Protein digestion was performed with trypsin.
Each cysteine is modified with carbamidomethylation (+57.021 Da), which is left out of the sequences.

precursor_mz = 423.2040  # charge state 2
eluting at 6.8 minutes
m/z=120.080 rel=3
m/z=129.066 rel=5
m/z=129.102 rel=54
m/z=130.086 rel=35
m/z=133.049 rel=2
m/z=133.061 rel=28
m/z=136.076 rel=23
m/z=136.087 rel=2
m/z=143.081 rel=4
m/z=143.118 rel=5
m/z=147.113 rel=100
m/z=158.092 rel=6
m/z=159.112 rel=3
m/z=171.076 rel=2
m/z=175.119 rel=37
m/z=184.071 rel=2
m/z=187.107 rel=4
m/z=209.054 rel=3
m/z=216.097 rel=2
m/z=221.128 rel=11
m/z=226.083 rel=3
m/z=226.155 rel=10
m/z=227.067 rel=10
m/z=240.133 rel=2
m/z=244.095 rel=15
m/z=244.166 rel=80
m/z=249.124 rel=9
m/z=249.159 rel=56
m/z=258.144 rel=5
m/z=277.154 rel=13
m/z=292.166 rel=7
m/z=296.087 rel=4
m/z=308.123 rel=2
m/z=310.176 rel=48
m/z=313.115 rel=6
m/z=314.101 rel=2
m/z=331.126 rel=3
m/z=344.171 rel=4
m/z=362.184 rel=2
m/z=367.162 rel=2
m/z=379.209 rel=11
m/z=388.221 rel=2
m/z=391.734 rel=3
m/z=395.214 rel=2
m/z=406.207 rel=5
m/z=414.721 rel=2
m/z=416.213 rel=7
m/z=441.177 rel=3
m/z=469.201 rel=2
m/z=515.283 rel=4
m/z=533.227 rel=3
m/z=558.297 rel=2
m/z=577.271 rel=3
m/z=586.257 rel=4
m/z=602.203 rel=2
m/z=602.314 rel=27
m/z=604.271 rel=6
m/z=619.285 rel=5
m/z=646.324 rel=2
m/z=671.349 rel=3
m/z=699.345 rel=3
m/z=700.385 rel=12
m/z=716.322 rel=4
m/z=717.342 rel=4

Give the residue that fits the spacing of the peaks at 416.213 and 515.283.
It works out to 99.070, which fits valine (V) (residue mass 99.068).

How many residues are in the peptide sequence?
Residue count: 8.

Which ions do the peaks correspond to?
y1 at 147.113 | y2 at 244.166 | y4 at 416.213 | y5 at 515.283 | y5++ at 258.144 | y6 at 602.314 | b2 at 244.095 | b3 at 331.126 | y1-H2O at 129.102 | y1-NH3 at 130.086 | y2-H2O at 226.155 | b2-H2O at 226.083 | b2-NH3 at 227.067 | b3-H2O at 313.115 | b3-NH3 at 314.101 | b5-H2O at 469.201 | a2 at 216.097 | internal-SV-CO at 159.112 | internal-SV at 187.107

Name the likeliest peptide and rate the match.
DQSVGDPK
How sure: very likely, 95%
Close rivals: none close

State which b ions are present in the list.
b2 and b3.

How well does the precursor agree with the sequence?
The theoretical m/z is 423.2036, which gives an error of +0.9 ppm.

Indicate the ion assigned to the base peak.
Ion y1 is the peak at m/z 147.113: the last residue (K), charge 1+.